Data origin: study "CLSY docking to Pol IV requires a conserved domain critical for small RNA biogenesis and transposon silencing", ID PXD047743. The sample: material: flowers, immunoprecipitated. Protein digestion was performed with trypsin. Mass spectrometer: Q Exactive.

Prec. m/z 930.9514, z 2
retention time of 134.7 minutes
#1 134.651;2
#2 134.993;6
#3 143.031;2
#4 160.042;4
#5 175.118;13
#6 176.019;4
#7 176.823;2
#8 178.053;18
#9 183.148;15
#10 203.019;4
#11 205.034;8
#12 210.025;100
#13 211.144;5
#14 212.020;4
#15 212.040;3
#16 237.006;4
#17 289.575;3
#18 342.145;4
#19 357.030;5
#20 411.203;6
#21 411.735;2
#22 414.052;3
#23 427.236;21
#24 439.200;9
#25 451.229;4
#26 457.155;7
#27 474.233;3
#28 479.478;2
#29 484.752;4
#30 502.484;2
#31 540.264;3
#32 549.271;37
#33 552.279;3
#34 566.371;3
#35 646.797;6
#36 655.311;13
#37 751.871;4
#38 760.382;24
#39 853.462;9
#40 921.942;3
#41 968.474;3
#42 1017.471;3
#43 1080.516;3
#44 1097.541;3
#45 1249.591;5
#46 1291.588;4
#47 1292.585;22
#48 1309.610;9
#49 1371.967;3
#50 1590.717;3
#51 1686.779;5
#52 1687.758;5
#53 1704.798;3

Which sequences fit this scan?
  [Gln->pyro-Glu]-QVMPLPDEDVFRFER: 0.99

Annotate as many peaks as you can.
y1	175.118
y3	451.229
y6	853.462
y7++	484.752
y8	1097.541
y8++	549.271
y10	1309.610
y10++	655.311
y12++	760.382
b3	342.145
b4	439.200
b5	552.279
b14	1686.779
y8-NH3	1080.516
y8-H2O++	540.264
y10-H2O	1291.588
y10-NH3	1292.585
y10-NH3++	646.797
y12-NH3++	751.871
a4	411.203
precursor-H2O++	921.942
PL-CO internal	183.148
PL internal	211.144
PDED internal	457.155

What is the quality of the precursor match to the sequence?
The theoretical value, m/z 930.9511, yields a relative error of +0.3 ppm.

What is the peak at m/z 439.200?
Peak m/z 439.200 -> b4: the first 4 residues (QVMP), charge 1+.